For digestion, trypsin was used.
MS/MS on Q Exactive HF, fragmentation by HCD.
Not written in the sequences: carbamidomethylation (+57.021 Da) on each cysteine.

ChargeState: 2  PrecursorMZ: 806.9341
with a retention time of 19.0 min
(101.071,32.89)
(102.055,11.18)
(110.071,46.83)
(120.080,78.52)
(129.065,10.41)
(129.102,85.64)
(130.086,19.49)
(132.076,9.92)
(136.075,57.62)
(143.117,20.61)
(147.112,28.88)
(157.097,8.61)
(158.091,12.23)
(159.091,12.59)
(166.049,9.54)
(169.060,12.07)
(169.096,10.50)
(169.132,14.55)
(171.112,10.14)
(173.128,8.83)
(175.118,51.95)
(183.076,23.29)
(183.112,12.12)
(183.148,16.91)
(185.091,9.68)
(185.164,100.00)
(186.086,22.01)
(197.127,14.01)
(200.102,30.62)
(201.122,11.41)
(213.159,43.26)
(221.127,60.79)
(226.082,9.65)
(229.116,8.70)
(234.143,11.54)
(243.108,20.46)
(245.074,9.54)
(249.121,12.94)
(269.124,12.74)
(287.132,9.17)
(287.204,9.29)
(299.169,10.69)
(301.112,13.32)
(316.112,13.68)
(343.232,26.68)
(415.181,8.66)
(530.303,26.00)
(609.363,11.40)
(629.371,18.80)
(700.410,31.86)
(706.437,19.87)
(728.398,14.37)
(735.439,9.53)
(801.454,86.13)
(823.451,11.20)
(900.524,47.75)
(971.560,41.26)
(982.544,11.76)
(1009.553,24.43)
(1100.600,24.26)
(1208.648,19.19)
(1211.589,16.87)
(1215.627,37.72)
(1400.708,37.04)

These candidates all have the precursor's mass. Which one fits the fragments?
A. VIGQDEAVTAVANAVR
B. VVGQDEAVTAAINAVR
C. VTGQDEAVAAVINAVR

Answer A: VIGQDEAVTAVANAVR. For the b and y ions, the match counts are 11 for A, 1 for B and 2 for C.

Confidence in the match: 99%
Ions assigned: 101.071 (imm(Q)), 102.055 (imm(E)), 158.091 (y1-NH3), 175.118 (y1), 185.164 (a2), 213.159 (b2), 299.169 (internal IGQ), 301.112 (internal GQD), 316.112 (internal DEA), 415.181 (internal DEAV), 530.303 (y5), 629.371 (y6), 700.410 (y7), 801.454 (y8), 900.524 (y9), 971.560 (y10), 1100.600 (y11), 1215.627 (y12), 1400.708 (y14)